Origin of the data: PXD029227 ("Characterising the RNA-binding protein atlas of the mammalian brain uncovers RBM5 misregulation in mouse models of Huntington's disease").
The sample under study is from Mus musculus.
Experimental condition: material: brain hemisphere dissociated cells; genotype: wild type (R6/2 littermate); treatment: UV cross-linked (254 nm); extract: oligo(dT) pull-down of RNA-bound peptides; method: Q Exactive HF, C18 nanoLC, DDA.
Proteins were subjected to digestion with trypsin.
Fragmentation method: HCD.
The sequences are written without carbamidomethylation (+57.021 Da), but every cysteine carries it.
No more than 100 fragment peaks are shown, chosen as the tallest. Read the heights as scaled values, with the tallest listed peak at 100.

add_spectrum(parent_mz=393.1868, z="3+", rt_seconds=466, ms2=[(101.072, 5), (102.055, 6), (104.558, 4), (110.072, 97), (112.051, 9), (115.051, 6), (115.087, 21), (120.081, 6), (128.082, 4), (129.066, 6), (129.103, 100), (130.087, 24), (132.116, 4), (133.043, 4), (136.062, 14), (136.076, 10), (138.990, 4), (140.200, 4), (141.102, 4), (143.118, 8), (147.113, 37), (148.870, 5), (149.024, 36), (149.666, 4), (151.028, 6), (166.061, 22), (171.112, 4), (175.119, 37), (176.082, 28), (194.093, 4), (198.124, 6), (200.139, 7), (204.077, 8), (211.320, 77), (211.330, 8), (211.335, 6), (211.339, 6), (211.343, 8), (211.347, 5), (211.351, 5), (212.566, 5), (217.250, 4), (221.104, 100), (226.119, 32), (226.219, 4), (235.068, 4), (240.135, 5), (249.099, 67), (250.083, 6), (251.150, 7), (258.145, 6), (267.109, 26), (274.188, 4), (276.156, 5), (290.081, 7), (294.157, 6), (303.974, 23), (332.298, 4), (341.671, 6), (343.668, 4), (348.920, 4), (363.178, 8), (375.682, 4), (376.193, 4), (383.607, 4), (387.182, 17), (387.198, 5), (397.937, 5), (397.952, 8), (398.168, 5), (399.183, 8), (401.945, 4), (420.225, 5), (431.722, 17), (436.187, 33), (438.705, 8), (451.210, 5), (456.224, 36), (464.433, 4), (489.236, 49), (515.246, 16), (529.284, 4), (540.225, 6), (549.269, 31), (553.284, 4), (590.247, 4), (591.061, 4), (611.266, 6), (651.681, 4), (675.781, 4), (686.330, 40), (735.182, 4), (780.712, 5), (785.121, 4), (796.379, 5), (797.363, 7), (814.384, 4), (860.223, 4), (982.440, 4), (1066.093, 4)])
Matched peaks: 101.072 = imm. Q, 102.055 = a1, 110.072 = imm. H, 129.103 = y1-H2O, 130.087 = y1-NH3, 133.043 = imm. C(cam), 147.113 = y1, 249.099 = b2-H2O, 258.145 = y2-H2O, 267.109 = b2, 276.156 = y2, 343.668 = y5^2, 363.178 = internal HPQ, 387.182 = p-H2O^3, 399.183 = y6-NH3^2, 436.187 = y3, 456.224 = y7^2, 540.225 = internal HLCE, 549.269 = y4, 611.266 = b5-H2O, 686.330 = y5, 796.379 = y6-H2O, 797.363 = y6-NH3, 814.384 = y6
Likeliest peptide: EHPQHLCEK (0.99)
Modified residues: only the fixed ones
Calculated monoisotopic mass: 1176.5346 Da
Bonds covered: 7 of 8
Protein: Zinc finger CCHC domain-containing protein 24 (Zcchc24, B2RVL6)
Position in protein: 221-229
Taxon: Mus musculus
Order not shown by the fragments: E1-H2